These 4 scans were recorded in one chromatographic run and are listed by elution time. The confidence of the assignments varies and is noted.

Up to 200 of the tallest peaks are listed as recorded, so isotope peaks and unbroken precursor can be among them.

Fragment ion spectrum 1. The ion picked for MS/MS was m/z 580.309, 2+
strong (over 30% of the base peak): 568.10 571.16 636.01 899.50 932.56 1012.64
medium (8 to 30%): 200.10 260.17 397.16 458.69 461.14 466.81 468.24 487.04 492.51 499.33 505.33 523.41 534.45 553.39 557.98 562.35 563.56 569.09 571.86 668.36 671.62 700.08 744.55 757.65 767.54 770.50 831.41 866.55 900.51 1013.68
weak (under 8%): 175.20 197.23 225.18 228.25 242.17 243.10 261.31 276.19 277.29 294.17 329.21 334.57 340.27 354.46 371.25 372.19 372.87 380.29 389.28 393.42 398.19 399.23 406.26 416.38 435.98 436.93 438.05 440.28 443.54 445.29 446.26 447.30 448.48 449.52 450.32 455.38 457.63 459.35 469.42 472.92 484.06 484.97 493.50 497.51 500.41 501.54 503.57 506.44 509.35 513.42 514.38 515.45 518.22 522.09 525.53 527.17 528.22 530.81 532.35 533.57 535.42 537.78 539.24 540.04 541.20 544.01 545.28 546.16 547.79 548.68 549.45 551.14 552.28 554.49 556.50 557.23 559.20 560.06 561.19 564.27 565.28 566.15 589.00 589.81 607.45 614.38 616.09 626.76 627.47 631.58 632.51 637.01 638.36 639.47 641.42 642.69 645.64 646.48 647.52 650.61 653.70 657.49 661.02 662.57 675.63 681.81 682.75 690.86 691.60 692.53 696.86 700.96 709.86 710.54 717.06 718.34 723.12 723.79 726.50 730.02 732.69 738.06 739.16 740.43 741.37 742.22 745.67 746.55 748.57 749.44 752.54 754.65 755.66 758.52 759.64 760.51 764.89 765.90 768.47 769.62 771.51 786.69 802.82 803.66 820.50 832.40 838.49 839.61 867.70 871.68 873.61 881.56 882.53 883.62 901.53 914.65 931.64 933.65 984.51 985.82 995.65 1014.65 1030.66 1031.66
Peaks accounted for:
m/z 294.17: y_2
m/z 393.42: y_3
m/z 492.51: y_4
m/z 607.45: y_5
m/z 744.55: y_6
m/z 831.41: y_7
m/z 932.56: y_8
m/z 466.81: y_8++
m/z 523.41: y_9++
m/z 228.25: b_2
m/z 329.21: b_3
m/z 553.39: b_5
m/z 668.36: b_6
m/z 767.54: b_7
m/z 866.55: b_8
m/z 200.10: a_2
m/z 571.16: parent-H2O++
m/z 554.49: b_5 M+1
m/z 745.67: y_6 M+1
m/z 768.47: b_7 M+1
m/z 832.40: y_7 M+1
m/z 867.70: b_8 M+1
m/z 933.65: y_8 M+1
Peptide: [+57.0215]-GLTSHDVVFK
P(correct): 0.70
Other contenders: none close

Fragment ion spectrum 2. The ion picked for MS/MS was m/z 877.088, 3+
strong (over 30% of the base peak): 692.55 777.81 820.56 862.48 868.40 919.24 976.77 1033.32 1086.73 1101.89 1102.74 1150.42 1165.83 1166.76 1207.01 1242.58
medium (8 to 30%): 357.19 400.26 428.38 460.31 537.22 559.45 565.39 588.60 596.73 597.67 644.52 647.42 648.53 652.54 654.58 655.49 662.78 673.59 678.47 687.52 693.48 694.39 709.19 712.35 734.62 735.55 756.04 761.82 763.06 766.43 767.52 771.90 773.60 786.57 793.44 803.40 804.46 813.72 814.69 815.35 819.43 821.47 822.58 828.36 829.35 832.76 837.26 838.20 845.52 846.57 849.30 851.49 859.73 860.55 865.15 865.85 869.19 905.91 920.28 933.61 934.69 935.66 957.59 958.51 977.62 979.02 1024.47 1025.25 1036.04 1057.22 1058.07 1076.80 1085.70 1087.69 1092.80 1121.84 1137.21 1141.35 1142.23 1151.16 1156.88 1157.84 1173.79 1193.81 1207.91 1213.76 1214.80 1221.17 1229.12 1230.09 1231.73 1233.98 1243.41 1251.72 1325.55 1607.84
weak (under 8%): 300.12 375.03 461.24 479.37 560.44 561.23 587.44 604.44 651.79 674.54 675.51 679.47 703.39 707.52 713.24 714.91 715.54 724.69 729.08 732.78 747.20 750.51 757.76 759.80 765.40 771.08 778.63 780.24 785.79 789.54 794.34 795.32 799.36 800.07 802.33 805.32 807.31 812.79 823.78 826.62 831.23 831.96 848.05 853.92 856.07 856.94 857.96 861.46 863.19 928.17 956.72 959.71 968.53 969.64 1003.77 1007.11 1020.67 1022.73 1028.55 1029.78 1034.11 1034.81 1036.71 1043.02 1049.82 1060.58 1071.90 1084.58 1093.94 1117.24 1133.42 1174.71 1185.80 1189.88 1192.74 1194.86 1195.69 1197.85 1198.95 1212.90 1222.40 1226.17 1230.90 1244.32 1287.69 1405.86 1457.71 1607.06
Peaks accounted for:
m/z 460.31: y_4
m/z 559.45: y_5
m/z 673.59: y_6
m/z 820.56: y_7
m/z 957.59: y_8
m/z 1086.73: y_9
m/z 1173.79: y_10
m/z 1287.69: y_11
m/z 644.52: y_11++
m/z 709.19: y_12++
m/z 919.24: y_15++
m/z 976.77: y_16++
m/z 1033.32: y_17++
m/z 1101.89: y_18++
m/z 1137.21: y_19++
m/z 1165.83: y_20++
m/z 777.81: y_20+++
m/z 1230.09: y_21++
m/z 300.12: b_2
m/z 357.19: b_3
m/z 428.38: b_4
m/z 565.39: b_5
m/z 678.47: b_6
m/z 793.44: b_7
m/z 1213.76: b_10
m/z 837.26: b_14++
m/z 979.02: b_16++
m/z 1036.04: b_17++
m/z 1150.42: b_19++
m/z 1207.01: b_20++
m/z 1195.69: b_10-H2O
m/z 1085.70: b_9 or b_18++
m/z 674.54: y_6 M+1
m/z 794.34: b_7 M+1
m/z 821.47: y_7 M+1
m/z 958.51: y_8 M+1
m/z 1087.69: y_9 M+1
m/z 1174.71: y_10 M+1
Peptide: [+57.0215]-LEGAHLDYEKENSEHFNVEIAK
P(correct): 0.85
Other contenders: none close
Modified residues: carbamidomethylation on the N-terminus
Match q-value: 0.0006

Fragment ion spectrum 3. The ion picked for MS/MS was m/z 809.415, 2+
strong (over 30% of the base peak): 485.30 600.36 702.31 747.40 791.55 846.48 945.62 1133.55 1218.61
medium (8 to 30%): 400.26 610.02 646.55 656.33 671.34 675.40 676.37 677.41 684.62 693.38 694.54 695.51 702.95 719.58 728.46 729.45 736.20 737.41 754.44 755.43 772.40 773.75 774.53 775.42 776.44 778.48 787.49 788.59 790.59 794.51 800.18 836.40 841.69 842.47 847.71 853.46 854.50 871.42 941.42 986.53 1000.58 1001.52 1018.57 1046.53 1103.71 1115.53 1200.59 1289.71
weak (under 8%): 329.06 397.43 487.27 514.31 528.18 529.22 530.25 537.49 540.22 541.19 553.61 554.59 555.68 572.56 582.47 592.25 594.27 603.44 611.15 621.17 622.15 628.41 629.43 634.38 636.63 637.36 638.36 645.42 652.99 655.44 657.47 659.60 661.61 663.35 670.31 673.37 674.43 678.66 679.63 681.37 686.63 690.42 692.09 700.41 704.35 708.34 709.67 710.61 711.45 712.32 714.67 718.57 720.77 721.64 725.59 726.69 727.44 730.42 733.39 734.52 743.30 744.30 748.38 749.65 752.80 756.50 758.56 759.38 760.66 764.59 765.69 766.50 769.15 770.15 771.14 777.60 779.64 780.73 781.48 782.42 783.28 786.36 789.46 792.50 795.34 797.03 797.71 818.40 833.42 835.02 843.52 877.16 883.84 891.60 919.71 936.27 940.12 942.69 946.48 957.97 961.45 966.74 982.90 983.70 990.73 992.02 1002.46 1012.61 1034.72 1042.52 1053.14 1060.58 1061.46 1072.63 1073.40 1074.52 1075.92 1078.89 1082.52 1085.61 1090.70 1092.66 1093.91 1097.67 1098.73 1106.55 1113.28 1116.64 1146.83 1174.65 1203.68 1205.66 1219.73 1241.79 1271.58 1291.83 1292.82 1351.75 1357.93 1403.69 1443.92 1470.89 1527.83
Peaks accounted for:
m/z 485.30: y_4
m/z 600.36: y_5
m/z 747.40: y_6
m/z 846.48: y_7
m/z 945.62: y_8
m/z 1046.53: y_9
m/z 1103.71: y_10
m/z 1218.61: y_11
m/z 610.02: y_11++
m/z 1289.71: y_12
m/z 1403.69: y_13
m/z 702.31: y_13++
m/z 400.26: b_4
m/z 673.37: b_7
m/z 772.40: b_8
m/z 871.42: b_9
m/z 1018.57: b_10
m/z 1133.55: b_11
m/z 729.45: y_6-H2O
m/z 1085.61: y_10-H2O
m/z 1200.59: y_11-H2O
m/z 656.33: b_7-NH3
m/z 754.44: b_8-H2O
m/z 755.43: b_8-NH3
m/z 853.46: b_9-H2O
m/z 1000.58: b_10-H2O
m/z 1115.53: b_11-H2O
m/z 487.27: a_5
m/z 657.47: b_7-NH3 M+1
m/z 748.38: y_6 M+1
m/z 756.50: b_8-NH3 M+1
m/z 946.48: y_8 M+1
m/z 1116.64: b_11-H2O M+1
m/z 1219.73: y_11 M+1
Peptide: TLNAN[+0.9840]GTVVFDPNVR
P(correct): 0.98
Other contenders: none close
Modified residues: deamidation on N5
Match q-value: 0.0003

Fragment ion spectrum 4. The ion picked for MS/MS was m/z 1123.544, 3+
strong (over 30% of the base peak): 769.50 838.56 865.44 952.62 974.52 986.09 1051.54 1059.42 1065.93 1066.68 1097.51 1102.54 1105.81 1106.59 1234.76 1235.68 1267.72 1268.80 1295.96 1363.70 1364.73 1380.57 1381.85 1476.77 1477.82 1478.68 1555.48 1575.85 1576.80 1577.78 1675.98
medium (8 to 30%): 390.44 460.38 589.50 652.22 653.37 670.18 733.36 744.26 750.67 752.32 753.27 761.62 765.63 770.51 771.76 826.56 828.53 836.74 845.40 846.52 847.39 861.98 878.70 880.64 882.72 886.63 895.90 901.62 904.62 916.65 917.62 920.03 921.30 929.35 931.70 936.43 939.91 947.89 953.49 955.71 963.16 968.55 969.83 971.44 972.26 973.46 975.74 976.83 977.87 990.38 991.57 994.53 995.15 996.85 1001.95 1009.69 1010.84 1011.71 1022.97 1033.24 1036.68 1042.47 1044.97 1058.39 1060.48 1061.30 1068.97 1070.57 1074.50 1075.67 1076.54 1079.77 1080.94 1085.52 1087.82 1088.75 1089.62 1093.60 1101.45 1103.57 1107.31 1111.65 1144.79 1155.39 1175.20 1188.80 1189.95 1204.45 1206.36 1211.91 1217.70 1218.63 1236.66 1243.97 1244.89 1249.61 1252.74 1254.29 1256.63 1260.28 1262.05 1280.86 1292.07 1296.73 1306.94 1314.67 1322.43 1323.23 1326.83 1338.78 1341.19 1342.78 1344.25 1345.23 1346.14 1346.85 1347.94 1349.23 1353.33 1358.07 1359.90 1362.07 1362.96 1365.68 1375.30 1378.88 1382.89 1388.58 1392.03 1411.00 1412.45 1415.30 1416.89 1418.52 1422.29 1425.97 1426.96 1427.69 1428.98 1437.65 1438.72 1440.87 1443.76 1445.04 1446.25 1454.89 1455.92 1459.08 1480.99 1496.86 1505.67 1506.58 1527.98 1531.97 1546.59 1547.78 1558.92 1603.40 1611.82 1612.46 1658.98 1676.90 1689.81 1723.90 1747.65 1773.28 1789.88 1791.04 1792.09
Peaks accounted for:
m/z 460.38: y_4
m/z 589.50: y_5
m/z 761.62: y_7
m/z 991.57: y_9
m/z 1267.72: y_11
m/z 1380.57: y_12
m/z 995.15: b_18++
m/z 1051.54: b_19++
m/z 1189.95: b_21++
m/z 1254.29: b_22++
m/z 1555.48: b_28++
m/z 1611.82: b_29++
m/z 986.09: b_18-H2O++
m/z 1381.85: b_25-H2O++
Peptide: IN[+0.9840]NPTHQLFQFSASDTSVIFEETDGETVLK
P(correct): 0.30
Other contenders: INN[+0.9840]PTHQLFQFSASDTSVIFEETDGETVLK 0.30; INNPTHQ[+0.9840]LFQFSASDTSVIFEETDGETVLK 0.15; INNPTHQLFQ[+0.9840]FSASDTSVIFEETDGETVLK 0.10
Localization is not certain.

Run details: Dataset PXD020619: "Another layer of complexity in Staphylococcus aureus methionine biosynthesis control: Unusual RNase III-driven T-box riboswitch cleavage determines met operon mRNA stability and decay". Sample from Staphylococcus aureus subsp. aureus str. Newman. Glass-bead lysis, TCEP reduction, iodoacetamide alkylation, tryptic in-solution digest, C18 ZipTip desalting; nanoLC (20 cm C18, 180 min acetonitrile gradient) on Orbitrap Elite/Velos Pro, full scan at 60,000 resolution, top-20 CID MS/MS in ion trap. Sample conditions: strain: Newman; material: cells; medium: chemically defined medium without methionine; treatment: methionine addition after methionine deprivation; dose: 10 mM methionine; time: 240 min after methionine addition; method: Orbitrap Elite, label-free. The protease here was trypsin. Fragmentation by CID. Fragments were measured at unit resolution, so match them within 0.5 m/z.